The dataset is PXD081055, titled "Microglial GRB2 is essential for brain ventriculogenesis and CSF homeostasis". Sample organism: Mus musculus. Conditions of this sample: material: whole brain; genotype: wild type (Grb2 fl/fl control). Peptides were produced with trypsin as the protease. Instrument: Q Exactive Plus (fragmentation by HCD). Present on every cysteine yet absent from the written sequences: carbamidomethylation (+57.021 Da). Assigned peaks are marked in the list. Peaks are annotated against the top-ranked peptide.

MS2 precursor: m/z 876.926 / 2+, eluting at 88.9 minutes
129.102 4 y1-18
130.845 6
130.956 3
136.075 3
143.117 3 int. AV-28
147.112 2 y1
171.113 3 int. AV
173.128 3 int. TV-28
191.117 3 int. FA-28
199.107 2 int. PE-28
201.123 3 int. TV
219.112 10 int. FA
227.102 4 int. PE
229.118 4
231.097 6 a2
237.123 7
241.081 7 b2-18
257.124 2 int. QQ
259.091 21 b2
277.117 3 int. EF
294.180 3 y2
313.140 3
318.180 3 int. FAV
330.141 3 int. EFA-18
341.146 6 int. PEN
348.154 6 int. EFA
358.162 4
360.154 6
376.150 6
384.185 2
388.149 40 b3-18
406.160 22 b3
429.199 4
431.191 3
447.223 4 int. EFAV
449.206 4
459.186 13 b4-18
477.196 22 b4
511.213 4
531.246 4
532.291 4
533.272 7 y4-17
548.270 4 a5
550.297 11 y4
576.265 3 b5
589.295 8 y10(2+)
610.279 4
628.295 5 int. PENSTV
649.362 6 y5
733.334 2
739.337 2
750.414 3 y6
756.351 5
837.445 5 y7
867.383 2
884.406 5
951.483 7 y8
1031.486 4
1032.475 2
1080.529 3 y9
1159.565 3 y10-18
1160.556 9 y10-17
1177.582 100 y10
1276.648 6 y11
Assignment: EEFAVPENSTVQQFK
Confidence: firm, 99%
Elemental formula: C78H117N19O27 | Explained intensity: 80% | Bond coverage: 12 of 14 | Organism: Mus musculus | Precursor neutral mass: 1751.837 Da